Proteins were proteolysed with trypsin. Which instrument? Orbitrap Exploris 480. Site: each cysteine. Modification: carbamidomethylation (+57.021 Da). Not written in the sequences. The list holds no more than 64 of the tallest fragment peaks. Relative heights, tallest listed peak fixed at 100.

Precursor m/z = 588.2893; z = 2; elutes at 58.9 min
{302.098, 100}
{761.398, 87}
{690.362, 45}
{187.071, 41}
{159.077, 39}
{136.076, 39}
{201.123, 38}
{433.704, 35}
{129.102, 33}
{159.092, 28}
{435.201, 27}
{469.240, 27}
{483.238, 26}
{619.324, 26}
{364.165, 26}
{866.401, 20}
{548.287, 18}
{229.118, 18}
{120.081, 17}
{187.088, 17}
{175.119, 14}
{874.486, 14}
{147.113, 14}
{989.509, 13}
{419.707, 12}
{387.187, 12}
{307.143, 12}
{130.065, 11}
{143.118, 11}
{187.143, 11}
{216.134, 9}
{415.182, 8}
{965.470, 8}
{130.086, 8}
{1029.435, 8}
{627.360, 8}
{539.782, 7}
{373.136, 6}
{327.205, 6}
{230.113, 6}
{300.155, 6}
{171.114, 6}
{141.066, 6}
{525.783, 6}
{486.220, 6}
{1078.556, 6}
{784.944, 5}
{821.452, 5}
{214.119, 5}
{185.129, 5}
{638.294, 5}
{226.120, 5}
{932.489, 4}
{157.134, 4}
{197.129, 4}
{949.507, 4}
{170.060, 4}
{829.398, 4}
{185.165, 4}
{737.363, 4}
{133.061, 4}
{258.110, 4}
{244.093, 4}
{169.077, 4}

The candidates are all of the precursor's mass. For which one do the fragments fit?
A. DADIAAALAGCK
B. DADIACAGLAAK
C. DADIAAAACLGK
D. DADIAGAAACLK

A = DADIAAALAGCK. b and y ions that find a matching peak: 14 for A, 9 for B, 11 for C and 9 for D.

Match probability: 0.99
Fragment annotation: 302.10 (b3), 761.40 (y8), 690.36 (y7), 187.07 (b2), 159.08 (a2), 201.12 (internal DI-CO), 129.10 (y1-H2O), 435.20 (y4), 619.32 (y6), 364.17 (y3), 548.29 (y5), 229.12 (internal DI), 874.49 (y9), 147.11 (y1), 989.51 (y10), 387.19 (a4), 307.14 (y2), 415.18 (b4), 130.09 (y1-NH3), 327.21 (internal IAAA), 300.16 (internal ADI), 486.22 (b5), 214.12 (internal AAA), 185.13 (internal IA), 157.13 (internal IA-CO)